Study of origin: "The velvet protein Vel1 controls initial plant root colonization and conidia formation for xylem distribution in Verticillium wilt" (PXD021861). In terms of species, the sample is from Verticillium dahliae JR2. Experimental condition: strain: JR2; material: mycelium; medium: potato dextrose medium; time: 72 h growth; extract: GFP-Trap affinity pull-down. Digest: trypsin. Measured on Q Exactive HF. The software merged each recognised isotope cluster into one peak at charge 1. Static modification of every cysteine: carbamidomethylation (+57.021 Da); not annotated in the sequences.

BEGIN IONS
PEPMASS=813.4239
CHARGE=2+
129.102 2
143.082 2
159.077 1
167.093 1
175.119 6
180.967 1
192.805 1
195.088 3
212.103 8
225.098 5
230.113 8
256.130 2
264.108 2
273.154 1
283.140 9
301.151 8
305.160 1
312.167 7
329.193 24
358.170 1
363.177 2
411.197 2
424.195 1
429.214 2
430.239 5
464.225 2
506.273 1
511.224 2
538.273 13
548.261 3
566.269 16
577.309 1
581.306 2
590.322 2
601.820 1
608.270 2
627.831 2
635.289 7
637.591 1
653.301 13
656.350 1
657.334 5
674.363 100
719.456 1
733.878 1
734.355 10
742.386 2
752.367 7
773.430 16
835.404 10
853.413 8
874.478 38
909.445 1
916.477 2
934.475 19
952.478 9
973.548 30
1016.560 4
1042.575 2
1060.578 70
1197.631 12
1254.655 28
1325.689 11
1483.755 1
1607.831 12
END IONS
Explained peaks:
* 175.12 = y1
* 329.19 = y3
* 430.24 = y4
* 577.31 = y5
* 674.36 = y6
* 773.43 = y7
* 874.48 = y8
* 973.55 = y9
* 1060.58 = y10
* 1197.63 = y11
* 1254.66 = y12
* 627.83 = y12^2
* 1325.69 = y13
* 1483.76 = y15
* 742.39 = y15^2
* 143.08 = b2
* 230.11 = b3
* 301.15 = b4
* 429.21 = b6
* 566.27 = b7
* 653.30 = b8
* 752.37 = b9
* 853.41 = b10
* 952.48 = b11
* 312.17 = y3-NH3
* 656.35 = y6-H2O
* 657.33 = y6-NH3
* 1042.58 = y10-H2O
* 590.32 = y11-H2O^2
* 733.88 = y15-NH3^2
* 212.10 = b3-H2O
* 283.14 = b4-H2O
* 411.20 = b6-H2O
* 548.26 = b7-H2O
* 635.29 = b8-H2O
* 734.36 = b9-H2O
* 835.40 = b10-H2O
* 934.48 = b11-H2O
* 273.15 = a4
* 538.27 = a7
* 159.08 = internal AS
* 167.09 = internal GH-CO
* 195.09 = internal GH
* 225.10 = internal HS
* 256.13 = internal TPG
Top candidate: AASAAGHSVTVPFTPGR
Confidence: near certain
Modifications: none
Monoisotopic mass: 1624.8322 Da
Mass error: +0.7 ppm
Explained intensity: 92%
Bond coverage: 14 of 16
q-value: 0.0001
From protein: Catalase-peroxidase (katG, A0A2J8CR15)
Taxon: Verticillium dahliae
Observed mass: 1624.833 Da
Residues the ladder does not order: P15-G16